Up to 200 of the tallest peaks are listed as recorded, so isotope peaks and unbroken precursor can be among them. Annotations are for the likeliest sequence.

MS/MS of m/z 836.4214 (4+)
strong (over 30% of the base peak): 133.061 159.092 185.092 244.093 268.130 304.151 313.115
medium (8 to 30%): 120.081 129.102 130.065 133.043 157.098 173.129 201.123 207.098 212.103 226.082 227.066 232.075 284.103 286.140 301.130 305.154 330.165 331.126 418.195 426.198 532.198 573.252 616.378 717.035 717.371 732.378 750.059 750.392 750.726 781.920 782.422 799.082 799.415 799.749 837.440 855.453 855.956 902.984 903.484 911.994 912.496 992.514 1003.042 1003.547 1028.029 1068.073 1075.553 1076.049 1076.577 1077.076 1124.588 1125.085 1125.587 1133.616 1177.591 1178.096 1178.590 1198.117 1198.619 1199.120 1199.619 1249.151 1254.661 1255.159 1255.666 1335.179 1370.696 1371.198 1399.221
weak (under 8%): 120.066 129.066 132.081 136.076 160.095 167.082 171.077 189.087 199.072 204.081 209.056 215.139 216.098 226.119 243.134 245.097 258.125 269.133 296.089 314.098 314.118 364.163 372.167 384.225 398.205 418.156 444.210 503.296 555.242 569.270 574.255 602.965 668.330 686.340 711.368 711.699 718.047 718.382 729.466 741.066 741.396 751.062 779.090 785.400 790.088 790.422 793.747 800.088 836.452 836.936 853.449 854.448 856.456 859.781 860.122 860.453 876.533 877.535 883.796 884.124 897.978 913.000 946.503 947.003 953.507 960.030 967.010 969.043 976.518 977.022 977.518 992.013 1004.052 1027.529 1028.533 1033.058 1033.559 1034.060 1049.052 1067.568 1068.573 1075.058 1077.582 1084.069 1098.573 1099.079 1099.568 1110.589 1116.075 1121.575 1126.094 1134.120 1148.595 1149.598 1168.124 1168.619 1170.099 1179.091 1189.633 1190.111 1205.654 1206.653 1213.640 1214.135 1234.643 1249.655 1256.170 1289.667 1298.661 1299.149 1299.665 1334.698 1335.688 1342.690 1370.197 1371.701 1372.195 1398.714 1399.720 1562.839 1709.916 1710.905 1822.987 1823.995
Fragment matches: y1 at 120.066, y2 at 207.098, y3 at 304.151, y4 at 418.195, b2 at 244.093, b3 at 331.126, b4 at 444.210, b5 at 573.252, b6 at 686.340, b18(2+) at 967.010, b20(2+) at 1075.058, b20(3+) at 717.035, b21(2+) at 1124.588, b21(3+) at 750.059, b22(2+) at 1198.117, b22(3+) at 799.082, b23(2+) at 1254.661, b25(2+) at 1370.197, y2-H2O at 189.087, y3-H2O at 286.140, b2-H2O at 226.082, b2-NH3 at 227.066, b3-H2O at 313.115, b3-NH3 at 314.098, b4-H2O at 426.198, b5-H2O at 555.242, b21-NH3(2+) at 1116.075, a2 at 216.098, internal PS-CO at 157.098, internal PS-H2O at 167.082, internal SI-CO at 173.129, internal PS at 185.092, internal SI at 201.123, internal C(+57.02)A-CO at 204.081, internal NP at 212.103, internal IE-CO at 215.139, internal C(+57.02)A at 232.075, internal IE at 243.134, internal AW at 258.125, internal WN at 301.130, internal SIE at 330.165, internal AWN at 372.167, internal PASK at 384.225, internal C(+57.02)AW at 418.156, internal C(+57.02)AWN at 532.198, imm F at 120.081, imm C(cam) at 133.043, imm W at 159.092, imm W M+1 at 160.095, b2 M+1 at 245.097, y3 M+1 at 305.154, b3-H2O M+1 at 314.118, b5 M+1 at 574.255, b20(3+) M+1 at 717.371, b21(3+) M+1 at 750.392, b21(3+) M+2 at 750.726, b21(3+) M+3 at 751.062, b22(3+) M+1 at 799.415, b22(3+) M+2 at 799.749, b22(3+) M+3 at 800.088, b20(2+) M+1 at 1075.553, b20(2+) M+2 at 1076.049, b21(2+) M+1 at 1125.085, b21(2+) M+2 at 1125.587, b21(2+) M+3 at 1126.094, b22(2+) M+1 at 1198.619, b22(2+) M+2 at 1199.120, b22(2+) M+3 at 1199.619, b23(2+) M+1 at 1255.159, b23(2+) M+2 at 1255.666, b23(2+) M+3 at 1256.170
Potential peptides:
1) DQSIEIPASKATVLRGHESEVFIC(+57.02)AWNPST, fairly high, 90%
Matched intensity: 52%
Backbone bonds with an ion: 15 of 29
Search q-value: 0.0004
Precursor neutral mass: 3341.656 Da

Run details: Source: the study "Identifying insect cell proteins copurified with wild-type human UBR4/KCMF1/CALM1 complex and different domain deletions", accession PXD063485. This one is from Trichoplusia ni. Conditions of this sample: strain: High Five cells; material: purified recombinant human UBR4/KCMF1/CALM1 complex with copurified insect proteins; extract: HisTrap affinity and size-exclusion purification. Digested with Asp-N. Instrument: Orbitrap Exploris 480; fragmentation: HCD.